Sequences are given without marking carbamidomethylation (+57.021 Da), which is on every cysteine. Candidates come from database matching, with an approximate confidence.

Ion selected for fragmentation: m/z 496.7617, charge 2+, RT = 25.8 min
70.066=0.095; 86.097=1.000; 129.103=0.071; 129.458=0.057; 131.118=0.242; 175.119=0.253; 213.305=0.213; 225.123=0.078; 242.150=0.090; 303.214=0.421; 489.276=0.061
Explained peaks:
175.119,y1
303.214,y2
489.276,y4
242.150,b2
225.123,b2-NH3
86.097,Imm-L/I
Top hit: IQFDADKR, 99%
Elemental formula: C43H69N13O14 | Backbone bonds with an ion: 4 of 7 | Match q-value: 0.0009 | Observed mass: 991.509 Da

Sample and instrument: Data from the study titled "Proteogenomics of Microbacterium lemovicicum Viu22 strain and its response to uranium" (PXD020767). Taxonomy: Microbacterium sp. LEw-1055. Sample conditions: strain: Viu22. The peptides result from digestion with trypsin. The spectra were recorded on Q Exactive HF.